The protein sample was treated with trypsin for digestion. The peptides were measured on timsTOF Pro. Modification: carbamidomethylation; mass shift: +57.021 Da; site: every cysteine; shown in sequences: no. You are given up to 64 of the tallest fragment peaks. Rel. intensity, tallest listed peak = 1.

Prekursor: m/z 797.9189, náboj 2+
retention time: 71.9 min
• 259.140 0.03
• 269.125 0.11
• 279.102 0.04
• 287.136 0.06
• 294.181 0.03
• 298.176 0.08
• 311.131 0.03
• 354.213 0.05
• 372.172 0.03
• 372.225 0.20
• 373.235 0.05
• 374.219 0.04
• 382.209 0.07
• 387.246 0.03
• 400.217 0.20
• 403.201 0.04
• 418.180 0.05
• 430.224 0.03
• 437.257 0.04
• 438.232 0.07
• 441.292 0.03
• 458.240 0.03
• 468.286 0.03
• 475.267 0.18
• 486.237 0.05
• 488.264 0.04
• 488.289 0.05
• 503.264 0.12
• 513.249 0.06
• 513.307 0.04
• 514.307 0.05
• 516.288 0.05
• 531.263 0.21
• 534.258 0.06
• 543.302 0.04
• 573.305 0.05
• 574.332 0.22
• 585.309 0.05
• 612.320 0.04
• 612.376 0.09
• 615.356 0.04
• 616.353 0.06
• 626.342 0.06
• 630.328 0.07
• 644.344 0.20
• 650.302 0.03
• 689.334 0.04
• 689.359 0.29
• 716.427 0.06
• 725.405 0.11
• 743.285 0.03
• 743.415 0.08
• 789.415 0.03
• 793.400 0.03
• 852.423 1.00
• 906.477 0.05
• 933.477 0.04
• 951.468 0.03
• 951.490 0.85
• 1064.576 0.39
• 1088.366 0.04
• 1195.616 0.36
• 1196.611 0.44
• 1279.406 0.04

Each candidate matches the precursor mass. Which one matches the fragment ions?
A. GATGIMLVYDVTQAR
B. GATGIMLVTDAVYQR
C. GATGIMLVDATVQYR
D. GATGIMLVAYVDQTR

A, i.e. GATGIMLVYDVTQAR. Tally of matched b and y ions: 14 for A, 9 for B, 9 for C and 9 for D.

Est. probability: 99%
Assignments: {"a4+": 259.14, "b4-H2O+": 269.13, "b4+": 287.14, "a5+": 372.23, "y3+": 374.22, "b5-H2O+": 382.21, "b5+": 400.22, "TGIM internal": 403.20, "y4-NH3+": 458.24, "y4+": 475.27, "a6+": 503.26, "b6-H2O+": 513.25, "b6+": 531.26, "y5+": 574.33, "a7+": 616.35, "b7-H2O+": 626.34, "b7+": 644.34, "y6+": 689.36, "b8-H2O+": 725.41, "b8+": 743.42, "y7+": 852.42, "b9+": 906.48, "y8-H2O+": 933.48, "y8+": 951.49, "y9+": 1064.58, "y10+": 1195.62, "y10+ 13C": 1196.61}